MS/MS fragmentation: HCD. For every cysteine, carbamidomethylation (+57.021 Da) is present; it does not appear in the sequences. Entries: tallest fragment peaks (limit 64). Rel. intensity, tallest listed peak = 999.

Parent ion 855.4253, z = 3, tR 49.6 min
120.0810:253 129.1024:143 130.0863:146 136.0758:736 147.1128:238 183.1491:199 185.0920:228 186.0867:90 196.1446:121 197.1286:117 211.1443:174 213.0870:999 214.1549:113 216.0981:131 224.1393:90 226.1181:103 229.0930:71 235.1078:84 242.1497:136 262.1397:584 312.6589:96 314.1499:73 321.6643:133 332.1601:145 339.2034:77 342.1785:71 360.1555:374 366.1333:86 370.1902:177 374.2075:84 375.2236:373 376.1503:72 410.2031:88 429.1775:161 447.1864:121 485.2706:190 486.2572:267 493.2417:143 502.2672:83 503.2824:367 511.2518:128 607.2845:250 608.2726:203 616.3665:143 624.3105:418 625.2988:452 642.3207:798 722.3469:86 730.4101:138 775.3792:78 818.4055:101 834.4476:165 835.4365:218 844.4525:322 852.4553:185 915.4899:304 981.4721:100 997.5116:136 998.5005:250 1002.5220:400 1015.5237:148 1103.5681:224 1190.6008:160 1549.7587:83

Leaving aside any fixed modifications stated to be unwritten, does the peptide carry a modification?
Nope.

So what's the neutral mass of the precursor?
Take the m/z, subtract 1.00728, multiply what remains by 3, and you get 2563.254 Da.

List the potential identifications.
QLANTNPLYPDFSTSANNIQIDK
Estimated confidence: firm
Other possibilities: none

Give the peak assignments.
int(PD) (213.09), b6 (642.32), immonium Y (136.08), y2 (262.14), b6-NH3 (625.30), b6-H2O (624.31), y9 (1002.52), int(PDF) (360.16), y3 (375.22), y4 (503.28), y7 (844.45), y8 (915.49), y4-NH3 (486.26), immonium F (120.08), b9-NH3 (998.50), y1 (147.11), int(PD-CO) (185.09), y10 (1103.57), b8-NH3 (835.44), int(PL-CO) (183.15), y4-H2O (485.27), b8 (852.46), int(PL) (211.14), b8-H2O (834.45), y11 (1190.60), b9 (1015.52), y1-NH3 (130.09), y1-H2O (129.10), y5 (616.37), y6 (730.41), b2 (242.15), b9-H2O (997.51), int(NT) (216.10), b5-NH3 (511.25), int(PDFS) (447.19), a2 (214.15), b2-H2O (224.14), int(AN) (186.09), b4-NH3 (410.20), b7-NH3 (722.35), int(PLY) (374.21), int(FS) (235.11), y14 (1549.76), y14²⁺ (775.38), int(YPD) (376.15), int(NNI) (342.18), int(NN) (229.09)

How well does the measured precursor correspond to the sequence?
With a calculated m/z of 855.4258, the error comes to -0.5 ppm.

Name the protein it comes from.
N-acetylgalactosamine kinase (GALK2, Q01415), residues 80 to 102.

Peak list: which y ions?
y1, y2, y3, y4, y5, y6, y7, y8, y9, y10, y11 and y14.

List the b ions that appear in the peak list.
b2, b6, b8 and b9.